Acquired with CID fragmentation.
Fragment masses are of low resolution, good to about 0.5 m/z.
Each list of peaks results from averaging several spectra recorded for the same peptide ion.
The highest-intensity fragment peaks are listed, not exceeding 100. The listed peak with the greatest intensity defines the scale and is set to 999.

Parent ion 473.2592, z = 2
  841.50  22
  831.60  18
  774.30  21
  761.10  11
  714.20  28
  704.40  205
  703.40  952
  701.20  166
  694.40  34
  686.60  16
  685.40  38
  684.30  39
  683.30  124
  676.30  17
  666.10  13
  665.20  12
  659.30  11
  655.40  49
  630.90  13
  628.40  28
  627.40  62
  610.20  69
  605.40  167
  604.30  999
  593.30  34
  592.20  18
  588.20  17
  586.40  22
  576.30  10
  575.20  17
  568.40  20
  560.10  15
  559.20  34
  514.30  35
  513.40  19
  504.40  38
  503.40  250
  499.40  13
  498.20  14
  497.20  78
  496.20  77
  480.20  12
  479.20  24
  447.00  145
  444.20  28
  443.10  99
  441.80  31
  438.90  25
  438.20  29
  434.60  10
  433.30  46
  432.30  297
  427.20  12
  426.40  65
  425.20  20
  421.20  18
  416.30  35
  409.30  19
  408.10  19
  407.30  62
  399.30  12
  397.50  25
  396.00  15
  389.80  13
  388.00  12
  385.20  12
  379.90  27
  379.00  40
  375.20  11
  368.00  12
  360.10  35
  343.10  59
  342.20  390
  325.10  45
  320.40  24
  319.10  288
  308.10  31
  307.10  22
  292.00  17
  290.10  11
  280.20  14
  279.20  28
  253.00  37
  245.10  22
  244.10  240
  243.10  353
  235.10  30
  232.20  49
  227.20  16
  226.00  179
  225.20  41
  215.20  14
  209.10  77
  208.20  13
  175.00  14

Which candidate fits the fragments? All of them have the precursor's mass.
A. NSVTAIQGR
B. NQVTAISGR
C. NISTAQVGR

B. b and y ions that find a matching peak: 7 for A, 15 for B and 7 for C.

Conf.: 99%
Fragment ions: [(604.30, "y6"), (703.40, "y7"), (342.20, "b3"), (243.10, "b2"), (432.30, "y4"), (319.10, "y3"), (503.40, "y5"), (704.40, "y7+i"), (226.00, "b2-NH3"), (605.40, "y6+i"), (443.10, "b4"), (497.20, "b5-NH3"), (496.20, "b5-H2O"), (627.40, "b6"), (232.20, "y2"), (433.30, "y4+i"), (325.10, "b3-NH3"), (225.20, "b2-H2O"), (504.40, "y5+i"), (514.30, "b5"), (628.40, "b6+i"), (444.20, "b4+i"), (586.40, "y6-H2O"), (425.20, "b4-H2O"), (498.20, "b5-NH3+i")]